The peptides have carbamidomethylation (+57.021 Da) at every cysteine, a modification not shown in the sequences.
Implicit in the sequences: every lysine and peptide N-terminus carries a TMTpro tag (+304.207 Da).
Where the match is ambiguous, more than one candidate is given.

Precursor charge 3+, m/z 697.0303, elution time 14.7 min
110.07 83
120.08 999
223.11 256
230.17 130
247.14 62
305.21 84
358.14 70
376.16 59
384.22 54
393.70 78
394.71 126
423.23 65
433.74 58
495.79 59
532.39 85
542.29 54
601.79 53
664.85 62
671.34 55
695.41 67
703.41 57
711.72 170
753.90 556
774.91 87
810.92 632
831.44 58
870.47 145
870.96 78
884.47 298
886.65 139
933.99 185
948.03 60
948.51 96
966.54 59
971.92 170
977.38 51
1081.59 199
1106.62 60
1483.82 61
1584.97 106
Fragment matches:
ion	m/z
y2 +FG	223.11
b11 2+	753.90
b12 2+ +N	810.92
b13 2+ +F	884.47
b14 2+ +V	933.99
FV internal	247.14
imm F	120.08
tag ion	305.21
Rank 1: SGPFGQIFRPDNFVFG
Confidence: low, 60%
Competing matches: none of these (low, 40%)
Precursor neutral mass: 2088.069 Da

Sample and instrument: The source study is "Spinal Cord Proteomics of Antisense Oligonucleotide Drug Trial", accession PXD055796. Taxonomy: Homo sapiens. Conditions of this sample: run type: fraction series; material: spinal cord tissue; extract: high-pH reversed-phase peptide fraction; fraction: 28. The proteins underwent trypsin digestion. Fragmentation: HCD; instrument: Orbitrap Astral.